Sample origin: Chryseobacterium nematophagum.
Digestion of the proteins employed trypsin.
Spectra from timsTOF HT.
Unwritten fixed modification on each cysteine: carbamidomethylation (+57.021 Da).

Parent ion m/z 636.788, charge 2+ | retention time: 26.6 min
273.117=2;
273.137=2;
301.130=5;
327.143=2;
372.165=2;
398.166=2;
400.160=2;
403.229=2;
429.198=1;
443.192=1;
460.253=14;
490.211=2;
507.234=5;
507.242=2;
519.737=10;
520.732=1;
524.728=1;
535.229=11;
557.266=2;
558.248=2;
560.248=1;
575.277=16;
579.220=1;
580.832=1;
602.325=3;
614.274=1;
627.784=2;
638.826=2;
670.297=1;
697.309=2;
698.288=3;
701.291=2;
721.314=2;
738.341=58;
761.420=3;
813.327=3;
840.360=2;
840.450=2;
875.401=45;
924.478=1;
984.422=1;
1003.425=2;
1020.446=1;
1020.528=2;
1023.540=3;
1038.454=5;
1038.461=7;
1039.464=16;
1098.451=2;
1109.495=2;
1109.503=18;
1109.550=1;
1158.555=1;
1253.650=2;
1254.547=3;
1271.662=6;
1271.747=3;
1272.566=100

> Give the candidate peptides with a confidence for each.
1. YAYHYDGLN[Deamidated]R (probable, 95%)

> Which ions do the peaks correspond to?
[(273.117, "y(2)-NH3"), (273.137, "internal-YH-CO"), (301.130, "internal-YH"), (372.165, "internal-AYH"), (398.166, "b(3)"), (403.229, "y(3)"), (429.198, "y(7)-H2O++"), (460.253, "y(4)"), (507.234, "a(4)"), (519.737, "y(8)++"), (535.229, "b(4)"), (557.266, "y(5)-H2O"), (558.248, "y(5)-NH3"), (575.277, "y(5)"), (579.220, "internal-YHYD"), (627.784, "precursor-H2O++"), (670.297, "a(5)"), (698.288, "b(5)"), (721.314, "y(6)-NH3"), (738.341, "y(6)"), (813.327, "b(6)"), (875.401, "y(7)"), (1020.446, "y(8)-H2O"), (1038.461, "y(8)"), (1098.451, "b(9)"), (1109.503, "y(9)"), (1272.566, "precursor")]

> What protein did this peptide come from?
RHS repeat-associated core domain-containing protein (D1632_16575, A0A3M7L763), residues 602 to 611; number of other genes with the same peptide: 4.

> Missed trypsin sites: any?
No missed cleavages.

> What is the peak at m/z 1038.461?
m/z 1038.461 = y(8); the last 8 residues (YHYDGLNR), charge 1+.